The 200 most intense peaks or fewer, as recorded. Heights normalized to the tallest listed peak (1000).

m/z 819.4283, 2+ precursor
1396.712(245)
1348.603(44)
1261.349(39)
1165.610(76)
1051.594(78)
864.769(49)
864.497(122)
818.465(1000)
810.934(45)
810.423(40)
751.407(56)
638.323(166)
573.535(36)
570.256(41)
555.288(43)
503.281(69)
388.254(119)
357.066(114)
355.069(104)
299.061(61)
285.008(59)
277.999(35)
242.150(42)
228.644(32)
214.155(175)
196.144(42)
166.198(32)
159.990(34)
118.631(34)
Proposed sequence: unknown

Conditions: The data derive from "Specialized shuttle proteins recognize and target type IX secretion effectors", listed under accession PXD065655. The sample is from Flavobacterium johnsoniae. Experimental condition: strain: CJ1827 (streptomycin-resistant derivative of ATCC 17061); material: cell lysate; medium: Casitone Yeast Extract (CYE); extract: anti-GFP co-immunoprecipitation after DSSO cross-linking. Protease: trypsin. Mass spectrometer used: Q Exactive Plus. Multiply charged fragments may be listed at their singly charged m/z, since the data were charge-deconvoluted.